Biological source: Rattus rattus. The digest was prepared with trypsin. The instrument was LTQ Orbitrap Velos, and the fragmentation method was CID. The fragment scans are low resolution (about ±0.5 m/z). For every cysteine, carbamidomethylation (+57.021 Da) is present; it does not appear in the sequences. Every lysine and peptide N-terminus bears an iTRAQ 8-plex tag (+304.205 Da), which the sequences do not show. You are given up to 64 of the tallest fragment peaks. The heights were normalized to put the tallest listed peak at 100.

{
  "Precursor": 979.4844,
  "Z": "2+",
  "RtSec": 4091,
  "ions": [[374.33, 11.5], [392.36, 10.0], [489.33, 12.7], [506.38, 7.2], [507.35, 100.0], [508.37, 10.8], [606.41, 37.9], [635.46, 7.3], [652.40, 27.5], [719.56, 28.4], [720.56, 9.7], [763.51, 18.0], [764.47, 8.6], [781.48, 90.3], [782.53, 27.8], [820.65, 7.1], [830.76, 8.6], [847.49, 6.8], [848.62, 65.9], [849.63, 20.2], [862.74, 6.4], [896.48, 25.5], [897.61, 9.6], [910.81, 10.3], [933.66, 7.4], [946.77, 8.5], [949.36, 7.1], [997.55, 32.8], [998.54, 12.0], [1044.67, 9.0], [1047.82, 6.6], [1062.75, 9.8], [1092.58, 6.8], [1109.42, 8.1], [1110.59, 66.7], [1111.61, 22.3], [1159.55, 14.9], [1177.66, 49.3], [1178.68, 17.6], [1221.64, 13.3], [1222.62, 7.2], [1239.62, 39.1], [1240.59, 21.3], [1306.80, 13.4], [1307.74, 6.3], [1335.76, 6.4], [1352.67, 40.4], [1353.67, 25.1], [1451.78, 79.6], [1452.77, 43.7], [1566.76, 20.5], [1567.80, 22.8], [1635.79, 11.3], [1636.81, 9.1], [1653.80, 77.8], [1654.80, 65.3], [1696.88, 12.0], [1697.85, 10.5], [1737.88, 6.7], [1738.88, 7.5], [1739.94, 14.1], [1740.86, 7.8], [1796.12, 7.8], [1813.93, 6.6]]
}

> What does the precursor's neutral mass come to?
1956.954 Da [(m/z − 1.00728) × 2].

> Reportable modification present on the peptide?
No, there is none to report.

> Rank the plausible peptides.
SDVLELTDENFESR (confidence 99%)

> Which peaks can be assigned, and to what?
652.40: y5+, 781.48: y6+, 896.48: y7+, 997.55: y8+, 1110.59: y9+, 1239.62: y10+, 1352.67: y11+, 1451.78: y12+, 1566.76: y13+, 392.36: b1+, 507.35: b2+, 606.41: b3+, 719.56: b4+, 848.62: b5+, 1062.75: b7+, 1177.66: b8+, 1306.80: b9+, 1567.80: b11+, 1696.88: b12+, 374.33: y3-NH3+, 635.46: y5-NH3+, 1092.58: y9-H2O+, 1221.64: y10-H2O+, 1335.76: y11-NH3+, 489.33: b2-H2O+, 1044.67: b7-H2O+, 820.65: a5+, 933.66: a6+, 508.37: b2+ iso1, 720.56: b4+ iso1, 782.53: y6+ iso1, 849.63: b5+ iso1, 897.61: y7+ iso1, 998.54: y8+ iso1, 1111.61: y9+ iso1, 1178.68: b8+ iso1, 1240.59: y10+ iso1, 1307.74: b9+ iso1, 1353.67: y11+ iso1, 1452.77: y12+ iso1, 1697.85: b12+ iso1